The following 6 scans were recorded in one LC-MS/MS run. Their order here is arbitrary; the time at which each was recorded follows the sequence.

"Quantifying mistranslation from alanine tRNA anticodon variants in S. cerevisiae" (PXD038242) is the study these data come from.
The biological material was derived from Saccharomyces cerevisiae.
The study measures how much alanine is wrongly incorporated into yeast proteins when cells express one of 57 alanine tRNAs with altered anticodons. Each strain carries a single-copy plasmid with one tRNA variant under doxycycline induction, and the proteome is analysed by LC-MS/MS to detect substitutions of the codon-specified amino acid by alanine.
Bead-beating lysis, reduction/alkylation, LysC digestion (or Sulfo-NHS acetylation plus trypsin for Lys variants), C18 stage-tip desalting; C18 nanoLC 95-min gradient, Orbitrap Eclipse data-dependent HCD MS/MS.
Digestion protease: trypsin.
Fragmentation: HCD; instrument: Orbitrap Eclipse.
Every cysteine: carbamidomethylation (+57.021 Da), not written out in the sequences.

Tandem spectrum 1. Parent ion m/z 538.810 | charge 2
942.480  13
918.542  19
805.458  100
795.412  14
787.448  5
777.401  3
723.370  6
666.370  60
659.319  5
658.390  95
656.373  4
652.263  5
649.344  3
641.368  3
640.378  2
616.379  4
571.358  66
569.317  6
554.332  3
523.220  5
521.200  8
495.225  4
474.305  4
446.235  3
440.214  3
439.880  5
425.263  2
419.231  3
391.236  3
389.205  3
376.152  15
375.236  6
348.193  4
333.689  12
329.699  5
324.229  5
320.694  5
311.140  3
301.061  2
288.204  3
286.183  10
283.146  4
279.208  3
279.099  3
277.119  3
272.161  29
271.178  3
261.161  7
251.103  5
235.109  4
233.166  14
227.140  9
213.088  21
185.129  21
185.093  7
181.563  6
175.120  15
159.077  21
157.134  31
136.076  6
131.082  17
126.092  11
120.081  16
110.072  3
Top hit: SALFSPVSLR (confident, 99%)
Peak labels:
m/z 175.12: y1+
m/z 288.20: y2+
m/z 375.24: y3+
m/z 474.31: y4+
m/z 571.36: y5+
m/z 286.18: y5++
m/z 658.39: y6+
m/z 329.70: y6++
m/z 805.46: y7+
m/z 918.54: y8+
m/z 159.08: b2+
m/z 272.16: b3+
m/z 419.23: b4+
m/z 271.18: y2-NH3+
m/z 554.33: y5-NH3+
m/z 640.38: y6-H2O+
m/z 641.37: y6-NH3+
m/z 320.69: y6-H2O++
m/z 787.45: y7-H2O+
m/z 131.08: a2+
m/z 391.24: a4+
m/z 185.09: internal SP
m/z 233.17: internal LF-CO
m/z 235.11: internal FS
m/z 261.16: internal LF
m/z 348.19: internal LFS
m/z 120.08: immonium F
Apparently also in the isolation window: AILPDYFEPGSHIR (3+, m/z 538.95): b2+ 185.13, y3+ 425.26, y5+ 569.32, y6+ 666.37, y7+ 795.41, y8+ 942.48
Recorded at 60.6 min

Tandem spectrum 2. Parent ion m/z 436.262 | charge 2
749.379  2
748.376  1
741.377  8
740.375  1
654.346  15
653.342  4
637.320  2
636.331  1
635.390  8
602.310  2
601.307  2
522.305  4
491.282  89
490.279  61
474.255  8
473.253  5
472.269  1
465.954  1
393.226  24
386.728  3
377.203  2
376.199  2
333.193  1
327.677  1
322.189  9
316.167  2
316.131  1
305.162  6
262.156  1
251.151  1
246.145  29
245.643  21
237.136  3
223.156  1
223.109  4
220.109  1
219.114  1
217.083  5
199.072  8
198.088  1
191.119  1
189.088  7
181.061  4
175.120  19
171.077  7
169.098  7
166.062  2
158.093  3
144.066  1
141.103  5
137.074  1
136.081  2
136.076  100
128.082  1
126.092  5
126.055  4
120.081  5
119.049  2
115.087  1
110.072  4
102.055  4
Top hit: VHLAYIR (fairly confident, 95%)
Peak labels:
m/z 175.12: y1+
m/z 522.31: y4+
m/z 635.39: y5+
m/z 386.73: y6++
m/z 237.14: b2+
m/z 158.09: y1-NH3+
m/z 322.19: internal HLA
m/z 110.07: immonium H
m/z 136.08: immonium Y
Recorded at 29.9 min

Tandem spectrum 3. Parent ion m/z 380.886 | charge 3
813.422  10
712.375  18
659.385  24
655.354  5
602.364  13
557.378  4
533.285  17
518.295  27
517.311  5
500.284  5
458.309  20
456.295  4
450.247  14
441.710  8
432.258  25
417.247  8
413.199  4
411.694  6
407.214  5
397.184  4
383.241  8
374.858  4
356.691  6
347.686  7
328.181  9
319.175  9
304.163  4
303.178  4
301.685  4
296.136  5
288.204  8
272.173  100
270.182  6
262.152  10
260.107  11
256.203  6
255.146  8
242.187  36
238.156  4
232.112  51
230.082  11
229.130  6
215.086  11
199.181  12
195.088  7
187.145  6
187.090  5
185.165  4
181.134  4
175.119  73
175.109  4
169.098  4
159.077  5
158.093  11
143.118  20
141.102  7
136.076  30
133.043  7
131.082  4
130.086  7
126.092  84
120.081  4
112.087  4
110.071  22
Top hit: ILTTGHTIER (confident, 99%)
Peak labels:
m/z 175.12: y1+
m/z 304.16: y2+
m/z 417.25: y3+
m/z 518.30: y4+
m/z 655.35: y5+
m/z 328.18: y5++
m/z 712.38: y6+
m/z 356.69: y6++
m/z 813.42: y7+
m/z 407.21: y7++
m/z 158.09: y1-NH3+
m/z 500.28: y4-H2O+
m/z 319.18: y5-H2O++
m/z 347.69: y6-H2O++
m/z 303.18: b6-H2O++
m/z 199.18: a2+
m/z 296.14: internal TGH
m/z 397.18: internal TTGH
m/z 110.07: immonium H
m/z 112.09: immonium R-NH3
Recorded at 19.8 min

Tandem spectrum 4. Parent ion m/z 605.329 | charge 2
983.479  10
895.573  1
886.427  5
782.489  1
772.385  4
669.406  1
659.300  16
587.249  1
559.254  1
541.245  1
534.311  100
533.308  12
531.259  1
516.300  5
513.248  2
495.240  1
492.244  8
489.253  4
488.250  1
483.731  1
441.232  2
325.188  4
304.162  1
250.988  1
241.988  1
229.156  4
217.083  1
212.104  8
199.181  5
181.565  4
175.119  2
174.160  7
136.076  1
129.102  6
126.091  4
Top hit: LLPNLPEEER (confident, 99%)
Peak labels:
m/z 175.12: y1+
m/z 304.16: y2+
m/z 659.30: y5+
m/z 772.39: y6+
m/z 886.43: y7+
m/z 983.48: y8+
m/z 492.24: y8++
m/z 483.73: y8-NH3++
m/z 199.18: a2+
m/z 325.19: internal LPN
Recorded at 47.0 min

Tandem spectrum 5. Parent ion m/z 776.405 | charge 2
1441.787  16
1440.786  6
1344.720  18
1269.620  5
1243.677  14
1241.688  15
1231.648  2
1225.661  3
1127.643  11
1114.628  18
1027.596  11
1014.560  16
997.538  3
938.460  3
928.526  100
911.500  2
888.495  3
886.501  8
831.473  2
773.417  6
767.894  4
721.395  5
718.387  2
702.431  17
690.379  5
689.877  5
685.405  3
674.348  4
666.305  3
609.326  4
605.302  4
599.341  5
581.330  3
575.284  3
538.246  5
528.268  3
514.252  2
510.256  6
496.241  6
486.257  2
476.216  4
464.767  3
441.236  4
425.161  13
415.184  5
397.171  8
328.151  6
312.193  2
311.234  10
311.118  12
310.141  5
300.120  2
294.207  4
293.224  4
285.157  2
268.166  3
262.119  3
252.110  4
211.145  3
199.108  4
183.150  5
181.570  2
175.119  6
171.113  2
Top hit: (+42.01)-MHNIQLVQEIER (confident, 99%)
Peak labels:
m/z 175.12: y1+
m/z 674.35: y5+
m/z 773.42: y6+
m/z 886.50: y7+
m/z 1014.56: y8+
m/z 1127.64: y9+
m/z 1241.69: y10+
m/z 689.88: y11++
m/z 311.12: b2+
m/z 425.16: b3+
m/z 538.25: b4+
m/z 666.31: b5+
m/z 997.54: y8-NH3+
m/z 767.89: p-NH3++
m/z 690.38: y11++ iso1
Recorded at 64.7 min

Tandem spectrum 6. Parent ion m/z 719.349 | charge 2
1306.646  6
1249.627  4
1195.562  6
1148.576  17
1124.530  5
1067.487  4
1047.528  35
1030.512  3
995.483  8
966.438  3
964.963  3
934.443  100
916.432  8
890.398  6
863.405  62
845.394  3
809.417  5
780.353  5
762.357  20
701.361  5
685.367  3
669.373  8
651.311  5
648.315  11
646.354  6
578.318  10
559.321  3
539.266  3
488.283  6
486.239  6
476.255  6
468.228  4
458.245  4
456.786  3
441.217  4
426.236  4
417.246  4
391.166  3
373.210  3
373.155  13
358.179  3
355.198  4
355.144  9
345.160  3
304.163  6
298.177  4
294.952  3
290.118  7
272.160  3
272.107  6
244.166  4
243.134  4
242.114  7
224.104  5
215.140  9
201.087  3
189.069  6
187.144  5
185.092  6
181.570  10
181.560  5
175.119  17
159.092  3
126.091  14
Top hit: MGTTLATNCALER (confident, 99%)
Peak labels:
m/z 175.12: y1+
m/z 304.16: y2+
m/z 417.25: y3+
m/z 488.28: y4+
m/z 648.32: y5+
m/z 762.36: y6+
m/z 863.41: y7+
m/z 934.44: y8+
m/z 1047.53: y9+
m/z 1148.58: y10+
m/z 1249.63: y11+
m/z 1306.65: y12+
m/z 189.07: b2+
m/z 290.12: b3+
m/z 391.17: b4+
m/z 845.39: y7-H2O+
m/z 916.43: y8-H2O+
m/z 272.11: b3-H2O+
m/z 373.16: b4-H2O+
m/z 486.24: b5-H2O+
m/z 187.14: internal TL-CO
m/z 215.14: internal TL
m/z 243.13: internal LE
m/z 345.16: internal CAL
m/z 373.21: internal GTTL
Recorded at 37.4 min